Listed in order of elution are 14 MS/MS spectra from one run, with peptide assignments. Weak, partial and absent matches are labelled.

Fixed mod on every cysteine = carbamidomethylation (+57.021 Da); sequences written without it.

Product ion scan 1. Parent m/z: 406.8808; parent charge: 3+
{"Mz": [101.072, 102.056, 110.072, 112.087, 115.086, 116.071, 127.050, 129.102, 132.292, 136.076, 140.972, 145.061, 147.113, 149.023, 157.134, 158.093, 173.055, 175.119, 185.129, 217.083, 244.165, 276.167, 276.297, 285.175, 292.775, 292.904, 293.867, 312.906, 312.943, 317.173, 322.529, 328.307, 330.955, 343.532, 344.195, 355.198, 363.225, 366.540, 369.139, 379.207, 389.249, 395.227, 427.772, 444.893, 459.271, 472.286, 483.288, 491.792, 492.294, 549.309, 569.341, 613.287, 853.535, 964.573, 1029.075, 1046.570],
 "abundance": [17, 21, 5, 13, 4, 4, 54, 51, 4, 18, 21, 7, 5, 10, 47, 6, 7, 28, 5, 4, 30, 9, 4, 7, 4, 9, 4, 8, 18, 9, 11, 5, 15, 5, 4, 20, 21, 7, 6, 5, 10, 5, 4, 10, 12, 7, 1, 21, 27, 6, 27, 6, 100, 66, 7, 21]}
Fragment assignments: y1 at 175.119 | y2 at 276.167 | y3 at 389.249 | y5++ at 317.173 | y6++ at 395.227 | y7++ at 459.271 | y8 at 1046.570 | b2 at 173.055 | y1-NH3 at 158.093 | y4-CH4SO at 472.286 | y5-CH4SO at 569.341 | y5-CH4SO++ at 285.175 | y6-CH4SO++ at 363.225 | y7-CH4SO at 853.535 | a2 at 145.061 | Imm-E at 102.056 | Imm-R-NH3 at 112.087
First choice: GDEKRPM(+15.99)LTR (0.90)
Precursor error: +1.6 ppm
Intensity explained: 36%
Bond coverage: 7 of 9
Stretches of unproven order: G1-D2, P6-M7

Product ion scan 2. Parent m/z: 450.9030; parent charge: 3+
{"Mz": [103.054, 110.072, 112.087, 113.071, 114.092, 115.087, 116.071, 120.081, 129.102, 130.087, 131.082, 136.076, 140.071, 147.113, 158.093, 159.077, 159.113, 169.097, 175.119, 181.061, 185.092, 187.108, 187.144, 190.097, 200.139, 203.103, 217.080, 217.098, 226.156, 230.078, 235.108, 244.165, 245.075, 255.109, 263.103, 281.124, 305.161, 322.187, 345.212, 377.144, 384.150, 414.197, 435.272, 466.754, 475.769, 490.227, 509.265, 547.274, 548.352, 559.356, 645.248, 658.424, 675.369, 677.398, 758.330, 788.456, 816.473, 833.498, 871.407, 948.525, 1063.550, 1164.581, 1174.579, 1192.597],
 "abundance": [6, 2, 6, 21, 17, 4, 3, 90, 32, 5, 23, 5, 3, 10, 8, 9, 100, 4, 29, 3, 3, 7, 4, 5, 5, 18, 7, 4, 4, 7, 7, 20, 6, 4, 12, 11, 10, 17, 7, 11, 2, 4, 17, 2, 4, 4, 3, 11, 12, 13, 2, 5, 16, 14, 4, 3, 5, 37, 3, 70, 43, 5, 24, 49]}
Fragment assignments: y1 at 147.113 | y2 at 244.165 | y3 at 345.212 | y5 at 547.274 | y6 at 675.369 | y7 at 788.456 | y9++ at 509.265 | y10 at 1164.581 | b2 at 187.108 | y1-H2O at 129.102 | y1-NH3 at 130.087 | y2-H2O at 226.156 | b2-H2O at 169.097 | a2 at 159.113 | int FDN at 377.144 | int FDNL at 490.227 | Imm-F at 120.081
First choice: SVFDNLKSDTPK (0.99)
Precursor error: +3.3 ppm
Intensity explained: 37%
Bond coverage: 8 of 11
Stretches of unproven order: S1-V2, D4-N5, S8-D9
Likely co-fragmented peptide: GTEDDRELIFR (3+), giving b2 at 159.077 | y1 at 175.119 | y2 at 322.187 | y3 at 435.272 | y4 at 548.352 | y5 at 677.398 | y6 at 833.498 | y7 at 948.525 | y8 at 1063.550 | y9 at 1192.597

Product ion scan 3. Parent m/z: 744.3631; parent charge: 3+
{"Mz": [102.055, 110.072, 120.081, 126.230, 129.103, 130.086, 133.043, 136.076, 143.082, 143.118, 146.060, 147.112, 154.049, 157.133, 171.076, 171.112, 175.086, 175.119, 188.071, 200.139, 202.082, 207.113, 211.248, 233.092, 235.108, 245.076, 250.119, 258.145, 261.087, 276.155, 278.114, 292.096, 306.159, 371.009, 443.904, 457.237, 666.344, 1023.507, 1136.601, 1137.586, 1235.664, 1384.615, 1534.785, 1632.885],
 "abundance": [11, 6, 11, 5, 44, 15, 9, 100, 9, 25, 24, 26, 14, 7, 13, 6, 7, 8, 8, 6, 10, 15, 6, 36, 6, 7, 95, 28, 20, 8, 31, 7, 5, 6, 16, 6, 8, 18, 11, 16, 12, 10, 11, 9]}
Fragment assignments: y1 at 147.112 | y2 at 276.155 | y5 at 666.344 | y8 at 1023.507 | y9 at 1136.601 | y10 at 1235.664 | b2 at 278.114 | y1-H2O at 129.103 | y1-NH3 at 130.086 | y2-H2O at 258.145 | b2-NH3 at 261.087 | a2 at 250.119 | int SM(+15.99)G at 292.096 | Imm-E at 102.055 | Imm-Y at 136.076
First choice: NYSM(+15.99)GEGGAIVINDKNYIEK (0.90)
Precursor error: +4.4 ppm
Intensity explained: 58%
Bond coverage: 7 of 19
Stretches of unproven order: N1-Y2, S3-I10, N13-K15, N16-I18

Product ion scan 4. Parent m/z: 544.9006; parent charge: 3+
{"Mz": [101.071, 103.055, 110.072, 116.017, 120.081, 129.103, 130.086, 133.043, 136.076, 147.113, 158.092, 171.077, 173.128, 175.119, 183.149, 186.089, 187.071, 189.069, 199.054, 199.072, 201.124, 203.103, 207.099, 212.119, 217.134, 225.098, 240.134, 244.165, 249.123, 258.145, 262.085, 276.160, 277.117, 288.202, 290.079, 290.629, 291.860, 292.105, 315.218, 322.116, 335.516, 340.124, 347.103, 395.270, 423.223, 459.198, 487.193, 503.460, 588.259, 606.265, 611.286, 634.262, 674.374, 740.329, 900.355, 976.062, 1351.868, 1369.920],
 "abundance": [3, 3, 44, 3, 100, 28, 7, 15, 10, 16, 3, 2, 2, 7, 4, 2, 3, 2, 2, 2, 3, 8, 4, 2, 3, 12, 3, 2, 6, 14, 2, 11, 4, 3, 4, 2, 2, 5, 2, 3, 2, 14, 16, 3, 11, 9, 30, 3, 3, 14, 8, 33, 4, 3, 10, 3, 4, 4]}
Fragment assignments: y1 at 147.113 | y2 at 276.160 | y3 at 423.223 | y3++ at 212.119 | y5 at 611.286 | y6 at 740.329 | y7 at 900.355 | b2 at 225.098 | b3 at 340.124 | b4 at 487.193 | b5 at 634.262 | y1-H2O at 129.103 | y1-NH3 at 130.086 | y2-H2O at 258.145 | b3-H2O at 322.116 | a4 at 459.198 | a5 at 606.265 | int EG at 187.071 | int GM at 189.069 | int FE-CO at 249.123 | int CE-CO at 262.085 | int FE at 277.117 | int CE at 290.079 | int CEG at 347.103 | Imm-H at 110.072 | Imm-F at 120.081 | Imm-C(cam) at 133.043
First choice: HSDFFVCEGMFEK (0.99)
Precursor error: +3.1 ppm
Intensity explained: 80%
Bond coverage: 10 of 12
Stretches of unproven order: H1-S2, G9-M10

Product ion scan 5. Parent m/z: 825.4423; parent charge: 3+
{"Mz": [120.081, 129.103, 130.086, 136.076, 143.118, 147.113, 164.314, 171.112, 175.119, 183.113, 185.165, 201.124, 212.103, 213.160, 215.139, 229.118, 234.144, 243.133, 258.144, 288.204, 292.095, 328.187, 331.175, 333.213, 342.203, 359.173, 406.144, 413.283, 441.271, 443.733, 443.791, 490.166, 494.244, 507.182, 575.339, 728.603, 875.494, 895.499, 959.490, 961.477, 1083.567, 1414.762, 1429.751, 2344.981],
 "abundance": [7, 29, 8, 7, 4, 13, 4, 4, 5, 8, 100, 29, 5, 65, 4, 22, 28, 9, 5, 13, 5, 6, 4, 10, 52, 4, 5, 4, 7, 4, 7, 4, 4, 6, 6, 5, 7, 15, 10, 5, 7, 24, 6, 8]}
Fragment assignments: y1 at 147.113 | y2 at 234.144 | y3 at 333.213 | y5 at 575.339 | b2 at 213.160 | b3 at 342.203 | b4 at 441.271 | b9 at 959.490 | y1-H2O at 129.103 | y1-NH3 at 130.086 | a2 at 185.165 | int IS-H2O at 183.113 | int IS at 201.124 | int IE-CO at 215.139 | int VE at 229.118 | int IE at 243.133 | int ISG at 258.144 | int SGM(+15.99) at 292.095 | int VEV at 328.187
First choice: LVEVISGM(+15.99)NTPDTVKDAIIEVSK (0.90)
Precursor error: +2.6 ppm
Intensity explained: 71%
Bond coverage: 8 of 22
Stretches of unproven order: L1-V2, I5-N9, T10-I18, I19-E20

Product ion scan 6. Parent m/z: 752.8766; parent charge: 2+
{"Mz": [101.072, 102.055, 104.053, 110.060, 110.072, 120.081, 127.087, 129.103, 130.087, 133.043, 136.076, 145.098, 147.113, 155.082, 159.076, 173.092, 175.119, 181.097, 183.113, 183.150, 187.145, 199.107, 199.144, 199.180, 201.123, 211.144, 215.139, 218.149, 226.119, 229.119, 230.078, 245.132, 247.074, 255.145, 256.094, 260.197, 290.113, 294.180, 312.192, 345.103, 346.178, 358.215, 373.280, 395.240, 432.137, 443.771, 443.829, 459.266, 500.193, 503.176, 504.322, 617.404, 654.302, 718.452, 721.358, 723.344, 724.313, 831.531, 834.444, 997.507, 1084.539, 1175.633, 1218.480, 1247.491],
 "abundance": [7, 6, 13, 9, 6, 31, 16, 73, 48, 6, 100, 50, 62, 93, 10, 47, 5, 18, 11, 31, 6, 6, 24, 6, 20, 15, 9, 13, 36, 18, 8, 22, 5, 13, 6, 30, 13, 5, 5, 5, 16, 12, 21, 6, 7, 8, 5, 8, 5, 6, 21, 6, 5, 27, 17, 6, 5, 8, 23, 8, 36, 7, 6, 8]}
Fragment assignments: y1 at 175.119 | y7 at 721.358 | y8 at 834.444 | y9 at 997.507 | y10 at 1084.539 | y2-NH3 at 255.145 | b3-H2O at 290.113 | Imm-F at 120.081 | Imm-Y at 136.076
First choice: GSYLSYISFGASPR (0.90)
Precursor error: +1.9 ppm
Intensity explained: 21%
Bond coverage: 5 of 13
Stretches of unproven order: G1-L4, S8-P13
Likely co-fragmented peptide: ATASDNDLTLMLIK (2+), giving y1 at 147.113 | b2 at 173.092 | y2 at 260.197 | y3 at 373.280 | y4 at 504.322 | y5 at 617.404 | y6 at 718.452 | y7 at 831.531 | y10 at 1175.633

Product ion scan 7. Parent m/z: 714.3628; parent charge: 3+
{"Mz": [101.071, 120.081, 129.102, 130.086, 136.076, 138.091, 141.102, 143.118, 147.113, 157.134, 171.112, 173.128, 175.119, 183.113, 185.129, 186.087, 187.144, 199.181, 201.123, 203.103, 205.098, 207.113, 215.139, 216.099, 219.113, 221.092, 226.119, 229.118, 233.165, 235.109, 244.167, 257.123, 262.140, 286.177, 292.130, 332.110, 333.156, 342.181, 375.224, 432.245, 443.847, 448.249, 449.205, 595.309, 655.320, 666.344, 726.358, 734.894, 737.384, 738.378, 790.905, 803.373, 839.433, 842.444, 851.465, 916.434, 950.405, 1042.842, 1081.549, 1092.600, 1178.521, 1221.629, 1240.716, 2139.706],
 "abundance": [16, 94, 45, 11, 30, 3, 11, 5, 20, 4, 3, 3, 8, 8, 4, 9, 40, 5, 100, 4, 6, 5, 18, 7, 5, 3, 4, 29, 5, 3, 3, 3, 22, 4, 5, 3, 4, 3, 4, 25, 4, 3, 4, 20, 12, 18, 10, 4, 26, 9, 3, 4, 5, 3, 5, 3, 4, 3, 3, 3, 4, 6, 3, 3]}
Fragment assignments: y1 at 147.113 | y2 at 262.140 | y3 at 375.224 | y4 at 432.245 | y5 at 595.309 | y6 at 666.344 | y7 at 737.384 | y10 at 1092.600 | y11 at 1221.629 | y15++ at 790.905 | b2 at 229.118 | b11 at 1178.521 | b14++ at 738.378 | y1-H2O at 129.102 | y1-NH3 at 130.086 | a2 at 201.123 | int GL-CO at 143.118 | int LA-CO at 157.134 | int GL at 171.112 | int LA at 185.129 | int GQ at 186.087 | int FG at 205.098 | int AY-CO at 207.113 | int QS at 216.099 | int YG at 221.092 | int AY at 235.109 | int AYG at 292.130 | int FGQ at 333.156 | int YGLD at 449.205 | Imm-Q at 101.071 | Imm-F at 120.081 | Imm-Y at 136.076
First choice: DLFGQSGSKEELLAAYGLDK (0.99)
Precursor error: -1.0 ppm
Intensity explained: 73%
Bond coverage: 12 of 19
Stretches of unproven order: D1-L2, F3-Q5, S6-K9

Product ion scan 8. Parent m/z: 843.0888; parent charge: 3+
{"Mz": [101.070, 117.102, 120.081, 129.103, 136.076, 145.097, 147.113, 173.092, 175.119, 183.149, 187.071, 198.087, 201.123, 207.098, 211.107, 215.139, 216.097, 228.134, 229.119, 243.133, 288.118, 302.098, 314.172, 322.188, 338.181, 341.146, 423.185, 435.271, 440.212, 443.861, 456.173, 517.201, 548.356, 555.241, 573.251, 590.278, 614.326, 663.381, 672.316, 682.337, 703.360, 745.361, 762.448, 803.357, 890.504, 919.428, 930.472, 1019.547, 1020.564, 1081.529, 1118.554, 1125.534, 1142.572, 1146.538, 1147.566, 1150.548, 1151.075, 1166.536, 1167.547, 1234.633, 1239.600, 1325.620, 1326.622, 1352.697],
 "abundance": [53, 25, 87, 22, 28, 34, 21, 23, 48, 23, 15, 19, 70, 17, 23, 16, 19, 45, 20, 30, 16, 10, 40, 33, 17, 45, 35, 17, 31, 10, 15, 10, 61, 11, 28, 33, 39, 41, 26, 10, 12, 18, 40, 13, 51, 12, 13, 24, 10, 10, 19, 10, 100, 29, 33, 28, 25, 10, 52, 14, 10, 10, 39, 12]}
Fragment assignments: y1 at 175.119 | y2 at 322.188 | y3 at 435.271 | y4 at 548.356 | y5 at 663.381 | y6 at 762.448 | y7 at 890.504 | y8 at 1019.547 | y10 at 1234.633 | y19++ at 1150.548 | b2 at 228.134 | b8 at 930.472 | b10 at 1146.538 | b2-NH3 at 211.107 | a10 at 1118.554 | Imm-Q at 101.070 | Imm-F at 120.081
First choice: VQAAQREFSEFSQEQVDLIFR (0.99)
Precursor error: -2.3 ppm
Intensity explained: 36%
Bond coverage: 12 of 20
Stretches of unproven order: V1-Q2, A3-F8, S9-E10, S12-Q13
Likely co-fragmented peptide: TADADVVMIGSNPLPNEVIENAEK (3+), giving y1 at 147.113 | b2 at 173.092 | b3 at 288.118 | b6 at 573.251 | y5 at 590.278 | b7 at 672.316 | y6 at 703.360 | b8 at 803.357 | y10 at 1142.572 | y12 at 1352.697

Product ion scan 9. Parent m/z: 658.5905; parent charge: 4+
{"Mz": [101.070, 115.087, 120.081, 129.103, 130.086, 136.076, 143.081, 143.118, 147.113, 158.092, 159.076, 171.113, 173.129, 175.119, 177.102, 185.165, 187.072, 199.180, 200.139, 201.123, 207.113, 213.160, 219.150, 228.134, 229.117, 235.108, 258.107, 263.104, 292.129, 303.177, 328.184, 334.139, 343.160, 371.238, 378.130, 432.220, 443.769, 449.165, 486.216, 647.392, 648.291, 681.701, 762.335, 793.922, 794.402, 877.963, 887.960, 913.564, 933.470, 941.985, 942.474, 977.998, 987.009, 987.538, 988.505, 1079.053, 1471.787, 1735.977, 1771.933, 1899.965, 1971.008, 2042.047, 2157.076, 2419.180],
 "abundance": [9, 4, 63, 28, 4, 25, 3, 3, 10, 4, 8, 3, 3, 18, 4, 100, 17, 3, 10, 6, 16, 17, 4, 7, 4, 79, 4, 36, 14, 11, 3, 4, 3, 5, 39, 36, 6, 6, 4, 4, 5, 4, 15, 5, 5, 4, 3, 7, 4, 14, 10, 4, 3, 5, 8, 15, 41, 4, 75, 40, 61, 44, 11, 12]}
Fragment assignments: y1 at 175.119 | y3 at 303.177 | y4 at 432.220 | y6 at 648.291 | y7 at 762.335 | y9 at 988.505 | y13 at 1471.787 | y14++ at 793.922 | y16 at 1771.933 | y17 at 1899.965 | y18 at 1971.008 | y19 at 2042.047 | y20 at 2157.076 | y20++ at 1079.053 | y22 at 2419.180 | b2 at 213.160 | b3 at 328.184 | y1-NH3 at 158.092 | y16-NH3++ at 877.963 | y17-NH3++ at 941.985 | a2 at 185.165 | int AA-CO at 115.087 | int AA at 143.081 | int DA-CO at 159.076 | int DA at 187.072 | int LN-CO at 200.139 | int ID-CO at 201.123 | int LN at 228.134 | int ID at 229.117 | int DF-CO at 235.108 | int DAA at 258.107 | int DF at 263.104 | int FDA at 334.139 | int DFD at 378.130 | int DFDA at 449.165 | Imm-Q at 101.070 | Imm-F at 120.081
First choice: VIDFDAAQGKDVLRDLLNTDEGAR (0.99)
Precursor error: +1.1 ppm
Intensity explained: 82%
Bond coverage: 15 of 23
Stretches of unproven order: V1-I2, G9-K10, V12-D15, T19-D20, G22-A23

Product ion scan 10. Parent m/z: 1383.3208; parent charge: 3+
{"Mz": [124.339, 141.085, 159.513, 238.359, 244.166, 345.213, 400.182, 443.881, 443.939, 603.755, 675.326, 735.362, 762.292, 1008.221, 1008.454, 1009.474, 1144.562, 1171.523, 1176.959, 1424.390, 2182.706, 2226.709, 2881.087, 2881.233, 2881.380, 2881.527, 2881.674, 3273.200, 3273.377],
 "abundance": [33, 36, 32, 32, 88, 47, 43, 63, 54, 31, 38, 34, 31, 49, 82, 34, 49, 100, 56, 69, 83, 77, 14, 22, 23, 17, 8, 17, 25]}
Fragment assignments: y2 at 244.166 | y3 at 345.213 | y6 at 735.362 | y9 at 1008.454 | y10 at 1171.523 | b6 at 675.326 | b11 at 1144.562 | int AAQE at 400.182
First choice: FGHGYIQGANVAAQELGLAGNEIDM(+15.99)QYLYTGDFQDTPK (0.60); something unlisted (0.40)

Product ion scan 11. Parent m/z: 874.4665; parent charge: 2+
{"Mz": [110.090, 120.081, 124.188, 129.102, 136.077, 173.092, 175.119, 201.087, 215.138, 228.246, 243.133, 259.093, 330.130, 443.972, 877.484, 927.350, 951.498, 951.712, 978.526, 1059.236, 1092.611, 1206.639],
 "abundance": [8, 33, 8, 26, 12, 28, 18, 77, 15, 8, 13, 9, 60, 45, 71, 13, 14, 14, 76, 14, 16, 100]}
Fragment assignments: y1 at 175.119 | y8 at 877.484 | y9 at 978.526 | y11 at 1206.639 | b2 at 201.087 | b3 at 330.130 | a2 at 173.092 | int IT at 215.138 | int EL at 243.133 | int EE at 259.093 | Imm-F at 120.081
First choice: AEELVDITGFVQSAIR (0.90)
Precursor error: +1.8 ppm
Intensity explained: 74%
Bond coverage: 6 of 15
Stretches of unproven order: A1-E2, L4-V5, D6-I7, G9-I15

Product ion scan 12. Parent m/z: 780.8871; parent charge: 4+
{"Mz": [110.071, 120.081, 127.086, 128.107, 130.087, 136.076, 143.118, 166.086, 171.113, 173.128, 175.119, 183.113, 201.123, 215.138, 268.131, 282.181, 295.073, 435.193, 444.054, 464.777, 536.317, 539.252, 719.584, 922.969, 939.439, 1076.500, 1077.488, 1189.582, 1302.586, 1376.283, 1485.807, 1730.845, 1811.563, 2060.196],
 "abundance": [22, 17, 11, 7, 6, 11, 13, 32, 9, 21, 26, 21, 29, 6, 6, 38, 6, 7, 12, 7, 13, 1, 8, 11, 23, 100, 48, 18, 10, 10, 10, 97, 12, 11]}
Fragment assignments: y1 at 175.119 | y4 at 536.317 | y8 at 939.439 | y9 at 1076.500 | y10 at 1189.582 | y15 at 1730.845 | b2 at 201.123 | b2-H2O at 183.113 | b3-H2O at 282.181 | a2 at 173.128 | int IG-CO at 143.118 | int IG at 171.113 | Imm-H at 110.071 | Imm-F at 120.081
First choice: VTVMSTGMGGPSTAIGLEELIHCGADTFIR (0.60); something unlisted (0.40)

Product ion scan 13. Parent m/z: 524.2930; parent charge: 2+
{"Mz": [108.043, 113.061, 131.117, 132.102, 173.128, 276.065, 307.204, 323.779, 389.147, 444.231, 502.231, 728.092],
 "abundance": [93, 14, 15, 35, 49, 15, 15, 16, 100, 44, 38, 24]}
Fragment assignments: y1 at 132.102 | b3 at 389.147 | b4 at 502.231
First choice: LCDILTSLL (0.90)
Precursor error: +3.1 ppm
Intensity explained: 38%
Bond coverage: 3 of 8
Stretches of unproven order: L1-D3, L5-L8

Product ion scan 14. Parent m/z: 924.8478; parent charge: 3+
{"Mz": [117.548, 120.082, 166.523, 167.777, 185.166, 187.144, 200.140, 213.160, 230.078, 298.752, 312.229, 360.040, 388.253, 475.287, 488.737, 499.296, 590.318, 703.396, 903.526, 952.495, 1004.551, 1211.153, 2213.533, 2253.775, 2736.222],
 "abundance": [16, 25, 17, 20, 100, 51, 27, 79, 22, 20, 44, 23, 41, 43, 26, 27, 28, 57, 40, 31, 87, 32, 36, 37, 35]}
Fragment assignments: y4 at 388.253 | y5 at 475.287 | y6 at 590.318 | y7 at 703.396 | y9 at 903.526 | y10 at 1004.551 | b2 at 213.160 | b3 at 312.229 | y2-H2O at 200.140 | a2 at 185.166 | int ND at 230.078
First choice: IVVATNIAETSITINDITTVIDSGLAK (0.90)
Precursor error: +1.7 ppm
Intensity explained: 59%
Bond coverage: 8 of 26
Stretches of unproven order: I1-V2, A4-I17, T19-V20, G24-K27

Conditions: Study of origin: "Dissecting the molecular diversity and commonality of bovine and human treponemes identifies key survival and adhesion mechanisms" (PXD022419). Experimental condition: material: cell pellet. Proteins were cut into peptides with trypsin. Instrument = Q Exactive.